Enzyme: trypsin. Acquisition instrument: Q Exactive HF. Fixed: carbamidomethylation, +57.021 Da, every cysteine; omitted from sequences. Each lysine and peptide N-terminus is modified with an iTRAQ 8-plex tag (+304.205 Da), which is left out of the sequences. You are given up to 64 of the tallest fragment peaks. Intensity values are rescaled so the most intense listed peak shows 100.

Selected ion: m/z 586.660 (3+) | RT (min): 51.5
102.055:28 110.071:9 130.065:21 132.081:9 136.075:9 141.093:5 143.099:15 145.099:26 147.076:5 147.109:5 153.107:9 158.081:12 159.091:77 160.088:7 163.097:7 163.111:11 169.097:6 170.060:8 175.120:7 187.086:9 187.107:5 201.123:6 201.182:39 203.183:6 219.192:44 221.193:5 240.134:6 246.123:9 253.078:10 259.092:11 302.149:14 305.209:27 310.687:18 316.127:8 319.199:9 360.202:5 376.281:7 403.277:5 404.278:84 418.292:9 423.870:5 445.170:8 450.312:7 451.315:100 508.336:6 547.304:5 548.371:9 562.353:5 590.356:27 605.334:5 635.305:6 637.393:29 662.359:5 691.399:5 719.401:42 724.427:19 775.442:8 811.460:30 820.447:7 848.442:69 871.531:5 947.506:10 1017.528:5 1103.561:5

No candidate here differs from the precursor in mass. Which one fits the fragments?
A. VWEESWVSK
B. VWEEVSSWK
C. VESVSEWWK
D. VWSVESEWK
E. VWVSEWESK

VWEEVSSWK, candidate B. The b and y ions that match come to 5 for A, 10 for B, 4 for C, 5 for D and 3 for E.

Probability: 0.99
Annotation:
* 102.055 = immonium E
* 159.091 = immonium W
* 169.097 = int. VS-H2O
* 187.107 = int. VS
* 259.092 = int. EE
* 305.209 = intact tag
* 310.687 = y2-NH3²⁺
* 316.127 = int. WE
* 319.199 = y2²⁺
* 376.281 = a1
* 404.278 = b1
* 445.170 = int. WEE
* 451.315 = y1
* 590.356 = b2
* 637.393 = y2
* 691.399 = a3
* 719.401 = b3
* 724.427 = y3
* 811.460 = y4
* 820.447 = a4
* 848.442 = b4
* 947.506 = b5
* 1103.561 = b7-H2O